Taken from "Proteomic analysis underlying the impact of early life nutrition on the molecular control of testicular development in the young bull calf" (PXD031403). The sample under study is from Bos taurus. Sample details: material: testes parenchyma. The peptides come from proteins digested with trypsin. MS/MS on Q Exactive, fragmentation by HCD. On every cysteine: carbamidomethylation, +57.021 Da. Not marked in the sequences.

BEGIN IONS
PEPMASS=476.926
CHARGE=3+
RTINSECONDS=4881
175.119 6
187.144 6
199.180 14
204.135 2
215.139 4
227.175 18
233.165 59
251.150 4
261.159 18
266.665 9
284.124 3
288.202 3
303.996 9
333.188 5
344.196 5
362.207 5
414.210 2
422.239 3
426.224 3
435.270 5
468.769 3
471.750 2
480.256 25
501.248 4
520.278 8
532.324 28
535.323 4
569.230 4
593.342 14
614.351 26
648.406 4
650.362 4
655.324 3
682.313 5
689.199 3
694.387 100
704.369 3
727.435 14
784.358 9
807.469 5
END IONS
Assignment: LHYSPGELPFLR - very high
Formula: C68H101N17O17
Calculated mass: 1427.7561 Da
Explained intensity: 16%
Bond coverage: 9 of 11
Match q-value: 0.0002
From protein: DENN domain containing 4C (DENND4C, F1N032)
Residues: 1485-1496
Neutral mass: 1427.756 Da
Residues the ladder does not order: L1-H2, P5-G6
Matched peaks:
532.324	y4
266.665	y4²⁺
784.358	b7
175.119	y1
435.270	y3
251.150	b2
501.248	b4
655.324	b6
288.202	y2
414.210	b3
Probable second peptide in the scan: SHTDQLVLIFAGK (3+), giving y2 204.135, y4 422.239, y5 535.323, b5 569.230, y6 648.406, b6 682.313